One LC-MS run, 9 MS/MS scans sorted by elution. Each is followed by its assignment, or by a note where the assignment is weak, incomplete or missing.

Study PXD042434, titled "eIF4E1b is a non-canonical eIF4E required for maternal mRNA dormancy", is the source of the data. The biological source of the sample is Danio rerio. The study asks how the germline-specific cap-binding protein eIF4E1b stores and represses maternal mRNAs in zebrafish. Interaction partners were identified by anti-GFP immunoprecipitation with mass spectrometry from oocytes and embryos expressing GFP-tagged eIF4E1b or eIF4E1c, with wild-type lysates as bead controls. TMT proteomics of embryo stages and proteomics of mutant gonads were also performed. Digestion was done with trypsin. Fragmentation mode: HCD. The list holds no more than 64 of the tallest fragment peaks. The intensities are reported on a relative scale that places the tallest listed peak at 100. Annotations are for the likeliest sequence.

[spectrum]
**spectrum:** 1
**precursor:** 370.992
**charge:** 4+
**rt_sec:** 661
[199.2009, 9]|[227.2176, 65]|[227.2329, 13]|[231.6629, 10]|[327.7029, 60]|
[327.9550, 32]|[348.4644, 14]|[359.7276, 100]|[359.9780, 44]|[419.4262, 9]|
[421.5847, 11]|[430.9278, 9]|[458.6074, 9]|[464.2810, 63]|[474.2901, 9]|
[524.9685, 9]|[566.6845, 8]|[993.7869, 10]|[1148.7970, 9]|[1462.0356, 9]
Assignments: no ion series assigned
Shortlist: unknown
Observed mass: 1479.939 Da

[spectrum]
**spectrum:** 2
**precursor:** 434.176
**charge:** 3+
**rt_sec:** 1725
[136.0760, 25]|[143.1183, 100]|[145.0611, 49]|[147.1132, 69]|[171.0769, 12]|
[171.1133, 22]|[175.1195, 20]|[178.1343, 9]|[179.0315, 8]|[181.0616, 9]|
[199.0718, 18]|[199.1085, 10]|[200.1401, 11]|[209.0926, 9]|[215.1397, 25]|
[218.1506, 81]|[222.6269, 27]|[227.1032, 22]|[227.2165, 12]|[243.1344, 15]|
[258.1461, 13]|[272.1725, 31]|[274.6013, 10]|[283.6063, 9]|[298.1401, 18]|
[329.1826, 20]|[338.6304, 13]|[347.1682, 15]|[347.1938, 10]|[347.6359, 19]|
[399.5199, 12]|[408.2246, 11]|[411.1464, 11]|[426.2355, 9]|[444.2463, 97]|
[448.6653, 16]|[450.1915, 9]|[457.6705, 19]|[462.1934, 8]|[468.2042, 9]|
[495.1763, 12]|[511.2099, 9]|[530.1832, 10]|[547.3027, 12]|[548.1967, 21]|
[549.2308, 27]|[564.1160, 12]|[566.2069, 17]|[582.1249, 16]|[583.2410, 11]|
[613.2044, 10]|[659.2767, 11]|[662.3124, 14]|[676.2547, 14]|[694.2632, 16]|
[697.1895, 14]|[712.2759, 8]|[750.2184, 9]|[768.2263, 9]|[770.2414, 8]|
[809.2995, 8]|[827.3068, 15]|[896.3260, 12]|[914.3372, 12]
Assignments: no ion series assigned
Shortlist: no reliable match
Observed mass: 1299.506 Da

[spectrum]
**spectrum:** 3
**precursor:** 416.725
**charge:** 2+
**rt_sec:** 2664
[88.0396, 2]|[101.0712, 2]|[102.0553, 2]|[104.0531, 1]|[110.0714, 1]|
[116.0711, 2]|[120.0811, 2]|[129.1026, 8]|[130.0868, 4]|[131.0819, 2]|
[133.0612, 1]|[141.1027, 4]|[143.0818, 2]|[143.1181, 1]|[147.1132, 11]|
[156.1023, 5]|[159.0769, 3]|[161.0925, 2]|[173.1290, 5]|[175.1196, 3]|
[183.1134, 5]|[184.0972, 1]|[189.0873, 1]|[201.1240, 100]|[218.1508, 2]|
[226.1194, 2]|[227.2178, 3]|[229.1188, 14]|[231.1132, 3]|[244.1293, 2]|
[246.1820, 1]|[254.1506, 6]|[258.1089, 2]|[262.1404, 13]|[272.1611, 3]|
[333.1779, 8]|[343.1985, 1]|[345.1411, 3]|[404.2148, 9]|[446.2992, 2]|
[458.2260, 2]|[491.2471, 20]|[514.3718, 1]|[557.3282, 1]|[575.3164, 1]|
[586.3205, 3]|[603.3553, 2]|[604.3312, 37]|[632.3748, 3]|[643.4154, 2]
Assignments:
147.1132,y(1)
262.1404,y(2)
333.1779,y(3)
404.2148,y(4)
491.2471,y(5)
604.3312,y(6)
229.1188,b(2)
129.1026,y(1)-H2O
130.0868,y(1)-NH3
244.1293,y(2)-H2O
586.3205,y(6)-H2O
88.0396,a(1)
201.1240,a(2)
131.0819,int SA-CO
143.0818,int AA
159.0769,int SA
254.1506,int LSA-H2O
258.1089,int AAD
272.1611,int LSA
343.1985,int LSAA
345.1411,int SAAD
Shortlist:
* DILSAADK [very strong, 98%]
Mods: none
Chemical formula: C35H61N9O14
Backbone bonds with an ion: 6 of 7
Protein: Cytochrome c oxidase subunit 4 (cox4i2, Q6PBL1)
Organism: Danio rerio
Observed mass: 831.435 Da

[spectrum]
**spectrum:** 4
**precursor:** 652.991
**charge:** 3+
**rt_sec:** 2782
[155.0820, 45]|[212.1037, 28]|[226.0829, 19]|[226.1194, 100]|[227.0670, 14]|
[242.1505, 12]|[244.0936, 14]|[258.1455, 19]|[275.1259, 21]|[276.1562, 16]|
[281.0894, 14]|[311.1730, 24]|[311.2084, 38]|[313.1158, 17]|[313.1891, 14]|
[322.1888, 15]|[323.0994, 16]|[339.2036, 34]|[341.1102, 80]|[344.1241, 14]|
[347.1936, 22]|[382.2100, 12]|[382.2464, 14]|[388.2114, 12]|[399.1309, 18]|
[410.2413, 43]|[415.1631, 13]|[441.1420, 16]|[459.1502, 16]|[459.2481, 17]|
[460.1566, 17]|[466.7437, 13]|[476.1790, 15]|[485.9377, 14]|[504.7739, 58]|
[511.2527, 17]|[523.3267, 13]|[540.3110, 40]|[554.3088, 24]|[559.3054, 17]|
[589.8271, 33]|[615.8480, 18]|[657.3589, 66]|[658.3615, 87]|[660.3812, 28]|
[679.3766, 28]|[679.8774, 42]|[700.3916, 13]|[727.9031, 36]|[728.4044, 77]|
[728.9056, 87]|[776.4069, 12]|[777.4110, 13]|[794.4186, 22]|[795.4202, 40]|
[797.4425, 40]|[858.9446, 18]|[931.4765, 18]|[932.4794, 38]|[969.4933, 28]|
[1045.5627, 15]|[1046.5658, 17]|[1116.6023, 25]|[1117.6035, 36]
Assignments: no ion series assigned
Shortlist: no reliable match
Observed mass: 1955.951 Da

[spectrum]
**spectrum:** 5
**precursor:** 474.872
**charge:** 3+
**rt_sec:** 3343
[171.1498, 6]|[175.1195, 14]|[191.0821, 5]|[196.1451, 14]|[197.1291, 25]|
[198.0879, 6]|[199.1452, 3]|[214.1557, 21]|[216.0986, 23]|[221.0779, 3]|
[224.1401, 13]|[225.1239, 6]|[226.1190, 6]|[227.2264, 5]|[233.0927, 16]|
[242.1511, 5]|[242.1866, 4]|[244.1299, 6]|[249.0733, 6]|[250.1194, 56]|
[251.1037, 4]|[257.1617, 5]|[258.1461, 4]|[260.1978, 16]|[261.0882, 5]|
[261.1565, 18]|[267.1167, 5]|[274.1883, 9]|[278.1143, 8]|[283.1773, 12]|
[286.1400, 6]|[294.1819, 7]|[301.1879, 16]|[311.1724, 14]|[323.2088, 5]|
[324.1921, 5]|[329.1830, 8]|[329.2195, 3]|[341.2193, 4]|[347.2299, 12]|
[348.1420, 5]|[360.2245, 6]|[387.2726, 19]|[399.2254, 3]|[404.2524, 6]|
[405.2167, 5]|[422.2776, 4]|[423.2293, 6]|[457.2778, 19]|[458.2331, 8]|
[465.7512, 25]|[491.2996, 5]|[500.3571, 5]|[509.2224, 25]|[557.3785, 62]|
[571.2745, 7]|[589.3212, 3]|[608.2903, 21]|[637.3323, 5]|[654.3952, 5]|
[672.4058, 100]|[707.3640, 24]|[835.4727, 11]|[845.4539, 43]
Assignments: no ion series assigned
Shortlist: no peptide assigned
Observed mass: 1421.594 Da

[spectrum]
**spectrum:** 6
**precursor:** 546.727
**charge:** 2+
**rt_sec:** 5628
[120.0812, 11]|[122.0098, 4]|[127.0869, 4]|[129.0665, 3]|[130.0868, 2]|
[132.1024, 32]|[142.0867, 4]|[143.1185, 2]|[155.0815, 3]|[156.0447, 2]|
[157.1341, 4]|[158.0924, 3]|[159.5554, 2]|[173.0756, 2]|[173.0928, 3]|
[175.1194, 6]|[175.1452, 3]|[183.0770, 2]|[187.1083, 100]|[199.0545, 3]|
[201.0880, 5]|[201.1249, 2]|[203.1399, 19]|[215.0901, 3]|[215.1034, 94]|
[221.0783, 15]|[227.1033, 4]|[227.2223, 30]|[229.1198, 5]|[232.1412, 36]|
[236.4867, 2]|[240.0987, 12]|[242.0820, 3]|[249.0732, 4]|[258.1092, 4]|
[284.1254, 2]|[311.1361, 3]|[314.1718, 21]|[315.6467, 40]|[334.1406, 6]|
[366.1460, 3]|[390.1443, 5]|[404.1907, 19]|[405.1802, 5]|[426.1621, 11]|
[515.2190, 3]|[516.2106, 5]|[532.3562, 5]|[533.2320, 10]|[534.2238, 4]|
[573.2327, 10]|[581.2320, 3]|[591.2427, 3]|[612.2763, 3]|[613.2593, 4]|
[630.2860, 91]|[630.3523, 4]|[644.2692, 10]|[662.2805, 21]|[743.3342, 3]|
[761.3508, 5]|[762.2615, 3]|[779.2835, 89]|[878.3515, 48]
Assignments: no ion series assigned
Shortlist: not identified
Observed mass: 1091.439 Da

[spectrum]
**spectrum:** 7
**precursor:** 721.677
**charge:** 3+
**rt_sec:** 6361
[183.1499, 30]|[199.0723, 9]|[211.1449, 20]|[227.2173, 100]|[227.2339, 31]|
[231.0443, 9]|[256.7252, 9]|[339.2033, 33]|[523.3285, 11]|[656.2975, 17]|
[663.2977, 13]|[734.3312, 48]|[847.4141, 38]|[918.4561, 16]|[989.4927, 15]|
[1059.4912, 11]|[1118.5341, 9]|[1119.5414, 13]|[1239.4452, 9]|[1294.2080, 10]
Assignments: no ion series assigned
Shortlist: no confident match
Observed mass: 2162.009 Da

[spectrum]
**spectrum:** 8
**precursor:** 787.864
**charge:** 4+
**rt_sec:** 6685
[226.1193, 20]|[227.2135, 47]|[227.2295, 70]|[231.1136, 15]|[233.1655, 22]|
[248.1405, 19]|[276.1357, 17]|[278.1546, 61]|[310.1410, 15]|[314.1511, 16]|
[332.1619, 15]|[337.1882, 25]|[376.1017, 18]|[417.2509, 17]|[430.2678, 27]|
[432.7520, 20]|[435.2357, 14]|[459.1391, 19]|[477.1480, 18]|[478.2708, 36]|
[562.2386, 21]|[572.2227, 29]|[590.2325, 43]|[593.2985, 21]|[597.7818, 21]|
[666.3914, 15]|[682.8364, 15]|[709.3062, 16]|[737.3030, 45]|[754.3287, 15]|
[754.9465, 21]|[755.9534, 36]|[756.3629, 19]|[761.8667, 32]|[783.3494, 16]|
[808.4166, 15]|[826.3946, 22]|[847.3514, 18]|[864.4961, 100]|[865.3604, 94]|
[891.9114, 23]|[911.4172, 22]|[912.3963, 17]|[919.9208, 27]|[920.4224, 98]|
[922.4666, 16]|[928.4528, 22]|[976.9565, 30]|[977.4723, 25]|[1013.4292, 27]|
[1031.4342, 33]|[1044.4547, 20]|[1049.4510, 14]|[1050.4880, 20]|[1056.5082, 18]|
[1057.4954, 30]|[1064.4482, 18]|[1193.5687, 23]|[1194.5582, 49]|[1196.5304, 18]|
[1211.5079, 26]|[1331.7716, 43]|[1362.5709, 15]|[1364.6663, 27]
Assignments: no ion series assigned
Shortlist: not identified
Observed mass: 3147.427 Da

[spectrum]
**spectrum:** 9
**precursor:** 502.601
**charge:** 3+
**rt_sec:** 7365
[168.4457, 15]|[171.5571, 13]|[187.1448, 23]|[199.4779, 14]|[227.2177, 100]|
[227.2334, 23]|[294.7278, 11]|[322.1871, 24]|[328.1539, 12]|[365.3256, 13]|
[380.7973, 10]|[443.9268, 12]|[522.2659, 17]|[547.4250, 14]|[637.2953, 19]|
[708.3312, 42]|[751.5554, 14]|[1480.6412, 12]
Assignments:
322.1871,y(2)
522.2659,y(4)
637.2953,y(5)
708.3312,y(6)
187.1448,a(2)
Shortlist:
* TIVEELLADAEFR [strong, 90%]
Mods: none
Chemical formula: C67H108N16O23
Backbone bonds with an ion: 4 of 12
Protein: Deoxynucleotidyltransferase terminal-interacting protein 2 (dnttip2, A0A8N7UZA2)
Organism: Danio rerio
Observed mass: 1504.781 Da